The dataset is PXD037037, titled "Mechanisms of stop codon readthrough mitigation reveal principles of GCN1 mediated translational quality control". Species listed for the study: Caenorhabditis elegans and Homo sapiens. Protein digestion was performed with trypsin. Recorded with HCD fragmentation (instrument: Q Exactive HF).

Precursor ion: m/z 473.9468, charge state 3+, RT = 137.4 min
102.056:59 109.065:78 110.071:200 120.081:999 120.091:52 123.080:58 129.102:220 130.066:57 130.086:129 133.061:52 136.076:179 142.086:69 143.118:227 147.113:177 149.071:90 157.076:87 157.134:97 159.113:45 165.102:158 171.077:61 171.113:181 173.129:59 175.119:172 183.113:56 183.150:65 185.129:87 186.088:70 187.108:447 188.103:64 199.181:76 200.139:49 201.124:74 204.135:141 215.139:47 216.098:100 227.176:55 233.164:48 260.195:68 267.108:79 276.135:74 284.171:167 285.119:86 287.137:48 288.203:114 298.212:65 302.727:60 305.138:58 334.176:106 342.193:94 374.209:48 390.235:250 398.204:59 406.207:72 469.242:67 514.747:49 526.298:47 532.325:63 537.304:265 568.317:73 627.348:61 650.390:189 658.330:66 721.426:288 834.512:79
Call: VANTSLIALFK[Carboxymethyl]GK - 0.75
Precursor neutral mass: 1418.819 Da
Fragment assignments:
mz,ion
120.08,immonium F
129.10,y1-H2O
130.09,y1-NH3
143.12,a2
147.11,y1
157.13,internal IA-CO
171.11,b2
173.13,internal SL-CO
183.11,internal SL-H2O
185.13,internal IA
186.09,internal AN
187.11,y2-NH3
188.10,internal NT-CO
199.18,internal LI-CO
201.12,internal SL
204.14,y2
216.10,internal NT
227.18,internal LI
287.14,internal ANT
298.21,internal LIA
334.18,internal FK[Carboxymethyl]
390.24,y3
537.30,y4
568.32,b6-H2O
650.39,y5
721.43,y6
834.51,y7